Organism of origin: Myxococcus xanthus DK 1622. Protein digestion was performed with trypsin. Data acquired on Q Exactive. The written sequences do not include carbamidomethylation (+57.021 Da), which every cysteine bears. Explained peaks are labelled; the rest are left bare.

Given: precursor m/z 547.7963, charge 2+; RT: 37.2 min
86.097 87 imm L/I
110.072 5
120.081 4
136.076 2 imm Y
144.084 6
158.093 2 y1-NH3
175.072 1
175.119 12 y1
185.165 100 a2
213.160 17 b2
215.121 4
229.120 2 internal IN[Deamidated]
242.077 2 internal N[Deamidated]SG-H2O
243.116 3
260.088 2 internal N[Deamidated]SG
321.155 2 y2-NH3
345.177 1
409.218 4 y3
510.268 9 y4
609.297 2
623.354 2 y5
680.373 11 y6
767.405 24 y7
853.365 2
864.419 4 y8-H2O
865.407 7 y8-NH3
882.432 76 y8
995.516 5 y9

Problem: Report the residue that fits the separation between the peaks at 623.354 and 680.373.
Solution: The distance between the peaks is 57.019, which fits the residue mass of glycine (G), 57.021.

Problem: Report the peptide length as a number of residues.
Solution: It contains 10 residues.

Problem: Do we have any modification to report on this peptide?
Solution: Yes, record deamidation on N3.

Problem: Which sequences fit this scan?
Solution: VIN[Deamidated]SGLTAYR 99%

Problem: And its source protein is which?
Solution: Transporter, MotA/TolQ/ExbB proton channel family (MXAN_1448, Q1DCB8), residues 82 to 91.

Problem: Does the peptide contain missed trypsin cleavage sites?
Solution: Zero.

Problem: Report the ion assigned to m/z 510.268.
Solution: The peak at m/z 510.268 is y4: the last 4 residues (TAYR), charge 1+.